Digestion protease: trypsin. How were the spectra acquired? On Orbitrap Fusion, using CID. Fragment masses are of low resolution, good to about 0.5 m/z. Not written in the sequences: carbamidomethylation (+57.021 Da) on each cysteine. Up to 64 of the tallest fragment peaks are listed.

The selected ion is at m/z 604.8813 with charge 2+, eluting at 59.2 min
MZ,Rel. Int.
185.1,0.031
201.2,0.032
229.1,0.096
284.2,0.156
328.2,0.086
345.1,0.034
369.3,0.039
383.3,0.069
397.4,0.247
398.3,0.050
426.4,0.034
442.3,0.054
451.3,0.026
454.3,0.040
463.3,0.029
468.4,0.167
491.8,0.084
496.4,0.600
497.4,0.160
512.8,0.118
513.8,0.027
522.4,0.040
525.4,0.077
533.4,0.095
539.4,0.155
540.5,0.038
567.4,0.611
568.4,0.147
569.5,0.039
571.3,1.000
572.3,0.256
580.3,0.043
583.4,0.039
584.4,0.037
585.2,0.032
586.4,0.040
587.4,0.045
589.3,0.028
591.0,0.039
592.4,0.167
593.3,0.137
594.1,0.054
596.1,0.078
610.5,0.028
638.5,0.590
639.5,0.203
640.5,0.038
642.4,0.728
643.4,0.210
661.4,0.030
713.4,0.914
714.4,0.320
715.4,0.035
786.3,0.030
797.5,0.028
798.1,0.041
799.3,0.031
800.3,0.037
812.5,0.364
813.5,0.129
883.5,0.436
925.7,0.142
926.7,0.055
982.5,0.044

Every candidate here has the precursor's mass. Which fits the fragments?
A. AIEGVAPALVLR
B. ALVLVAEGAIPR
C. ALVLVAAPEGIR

The answer is C, ALVLVAAPEGIR. Matching b and y ions: 5 for A, 12 for B and 15 for C.

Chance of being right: 99%
Marked peaks: b2 at 185.1; b3 at 284.2; y3-NH3 at 328.2; y3 at 345.1; a4 at 369.3; b4 at 397.4; b4 isotope at 398.3; y9++ at 463.3; a5 at 468.4; b5 at 496.4; b5 isotope at 497.4; y10++ at 512.8; a6 at 539.4; b6 at 567.4; b6 isotope at 568.4; y5 at 571.3; y5 isotope at 572.3; a7 at 610.5; b7 at 638.5; b7 isotope at 639.5; y6 at 642.4; y6 isotope at 643.4; y7 at 713.4; y7 isotope at 714.4; y8 at 812.5; y8 isotope at 813.5; y9 at 925.7; y9 isotope at 926.7